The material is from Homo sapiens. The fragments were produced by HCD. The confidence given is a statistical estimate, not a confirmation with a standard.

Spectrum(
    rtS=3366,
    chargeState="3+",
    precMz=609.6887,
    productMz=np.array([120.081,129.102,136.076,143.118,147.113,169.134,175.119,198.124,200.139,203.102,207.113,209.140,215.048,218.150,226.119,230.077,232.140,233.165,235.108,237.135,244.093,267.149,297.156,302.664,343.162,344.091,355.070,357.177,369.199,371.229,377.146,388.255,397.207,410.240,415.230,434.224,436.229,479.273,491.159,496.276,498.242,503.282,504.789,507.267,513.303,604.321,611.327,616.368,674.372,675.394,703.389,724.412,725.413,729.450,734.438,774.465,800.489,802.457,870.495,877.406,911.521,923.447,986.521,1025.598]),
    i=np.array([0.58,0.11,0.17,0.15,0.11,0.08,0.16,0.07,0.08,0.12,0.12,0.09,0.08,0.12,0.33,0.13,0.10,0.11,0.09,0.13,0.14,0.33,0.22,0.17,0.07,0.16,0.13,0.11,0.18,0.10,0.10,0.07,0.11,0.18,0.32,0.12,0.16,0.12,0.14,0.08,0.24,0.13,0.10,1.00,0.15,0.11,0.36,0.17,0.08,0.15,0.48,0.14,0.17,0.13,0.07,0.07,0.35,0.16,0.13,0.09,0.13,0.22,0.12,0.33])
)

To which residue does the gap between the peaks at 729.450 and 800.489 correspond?
The interval measures 71.039 and matches alanine (A), residue mass 71.037.

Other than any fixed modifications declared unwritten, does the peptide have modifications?
No, none to report.

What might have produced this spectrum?
* HVGAAAPVVPQALIDQLK (99%)

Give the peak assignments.
y1 = 147.113, y3 = 388.255, y4 = 503.282, y5 = 616.368, y6 = 729.450, y7 = 800.489, y9 = 1025.598, y9++ = 513.303, b2 = 237.135, b5 = 436.229, b6 = 507.267, b7 = 604.321, b7++ = 302.664, b8 = 703.389, b9 = 802.457, y1-H2O = 129.102, y3-NH3 = 371.229, y8-NH3 = 911.521, y9-NH3++ = 504.789, a2 = 209.140, a6 = 479.273, a8 = 675.394, a9 = 774.465, internal-PQA = 297.156, internal-IDQ = 357.177, internal-PQAL = 410.240

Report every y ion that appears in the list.
y1, y3, y4, y5, y6, y7 and y9.

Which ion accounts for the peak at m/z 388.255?
The signal at m/z 388.255 corresponds to y3, namely the last 3 residues (QLK), charge 1+.

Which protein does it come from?
Protein-L-isoaspartate(D-aspartate) O-methyltransferase (PCMT1, P22061), residues 157 to 174.